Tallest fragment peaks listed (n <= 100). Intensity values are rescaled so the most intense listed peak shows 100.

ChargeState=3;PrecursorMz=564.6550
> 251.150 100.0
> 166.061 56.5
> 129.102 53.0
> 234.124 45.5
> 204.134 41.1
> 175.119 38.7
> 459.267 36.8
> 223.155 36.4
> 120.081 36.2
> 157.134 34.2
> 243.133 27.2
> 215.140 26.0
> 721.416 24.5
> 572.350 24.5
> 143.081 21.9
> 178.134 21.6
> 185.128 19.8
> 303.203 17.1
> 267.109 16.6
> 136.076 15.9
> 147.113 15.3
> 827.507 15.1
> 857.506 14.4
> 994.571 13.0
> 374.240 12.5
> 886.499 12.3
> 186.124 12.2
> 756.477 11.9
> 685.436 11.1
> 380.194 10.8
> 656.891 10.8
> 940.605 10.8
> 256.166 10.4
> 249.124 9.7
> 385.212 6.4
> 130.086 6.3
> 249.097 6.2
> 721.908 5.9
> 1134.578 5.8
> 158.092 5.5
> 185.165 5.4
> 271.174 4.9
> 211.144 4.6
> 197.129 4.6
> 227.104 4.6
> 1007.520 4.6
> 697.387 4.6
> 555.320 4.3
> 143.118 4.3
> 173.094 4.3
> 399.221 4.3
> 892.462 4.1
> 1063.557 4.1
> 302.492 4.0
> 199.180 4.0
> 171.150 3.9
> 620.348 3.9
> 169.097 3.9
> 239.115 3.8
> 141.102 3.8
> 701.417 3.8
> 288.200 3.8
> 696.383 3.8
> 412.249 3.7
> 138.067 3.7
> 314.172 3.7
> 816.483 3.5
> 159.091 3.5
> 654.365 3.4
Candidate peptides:
1. LHETDRIAALIGNLR (moderate)
2. LHETDRIAALIGNIR (very low)
Identified fragments (top candidate):
158.09,y(1)-NH3
175.12,y(1)
223.16,a(2)
251.15,b(2)
256.17,int(IAA)
271.17,y(2)-NH3
288.20,y(2)
380.19,b(3)
385.21,y(3)-NH3
459.27,y(4)
555.32,y(5)-NH3
572.35,y(5)
656.89,y(12)++
685.44,y(6)
721.42,y(13)++
756.48,y(7)
827.51,y(8)
940.61,y(9)
1007.52,b(9)

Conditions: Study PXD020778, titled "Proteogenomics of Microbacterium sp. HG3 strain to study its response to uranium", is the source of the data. The origin of the sample is Microbacterium sp. Proteins were proteolysed with trypsin. Spectrometer: Q Exactive HF.